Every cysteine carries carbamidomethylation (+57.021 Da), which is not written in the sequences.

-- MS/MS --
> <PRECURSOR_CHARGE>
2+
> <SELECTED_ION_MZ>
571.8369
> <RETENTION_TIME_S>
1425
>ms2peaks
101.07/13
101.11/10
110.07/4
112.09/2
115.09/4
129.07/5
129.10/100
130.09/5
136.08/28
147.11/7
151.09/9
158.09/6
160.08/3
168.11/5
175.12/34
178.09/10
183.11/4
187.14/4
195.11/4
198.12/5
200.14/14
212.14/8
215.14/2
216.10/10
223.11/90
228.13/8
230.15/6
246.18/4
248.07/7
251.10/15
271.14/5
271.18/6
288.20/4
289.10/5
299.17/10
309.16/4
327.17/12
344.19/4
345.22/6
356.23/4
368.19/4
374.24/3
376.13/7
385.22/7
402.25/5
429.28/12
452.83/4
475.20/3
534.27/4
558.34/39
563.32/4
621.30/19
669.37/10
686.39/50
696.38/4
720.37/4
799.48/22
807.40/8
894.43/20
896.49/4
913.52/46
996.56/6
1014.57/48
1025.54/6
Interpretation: KTNIQGVNLR - 99%
Formula: C48H87N17O15; Calculated mass: 1141.6568 Da; Precursor mass error: +2.2 ppm; Intensity explained: 48%; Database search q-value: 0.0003; Measured neutral mass: 1141.659 Da
Assignments: y1 (175.12); y2 (288.20); y3 (402.25); y5 (558.34); y6 (686.39); y7 (799.48); y8 (913.52); y9 (1014.57); b2 (230.15); b3 (344.19); y1-NH3 (158.09); y2-NH3 (271.18); y3-NH3 (385.22); y6-NH3 (669.37); y8-NH3 (896.49); y9-H2O (996.56); b2-H2O (212.14); b3-NH3 (327.17); a1 (101.11); p-NH3++ (563.32); internal NI-CO (200.14); internal TN (216.10); internal NI (228.13); internal GVN (271.14); internal IQG (299.17); Q immonium (101.07); R-NH3 immonium (112.09)
Probable co-eluting peptide: SYSSVSCQVK [z=2] - y1 (147.11); y2 (246.18); b2 (251.10); y3 (374.24); y4 (534.27); y5 (621.30); y6 (720.37); y7 (807.40); y8 (894.43)

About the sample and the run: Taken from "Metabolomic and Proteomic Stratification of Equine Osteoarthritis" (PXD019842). The sample under study is from Equus caballus. Digestion: trypsin. The instrument used was Q Exactive.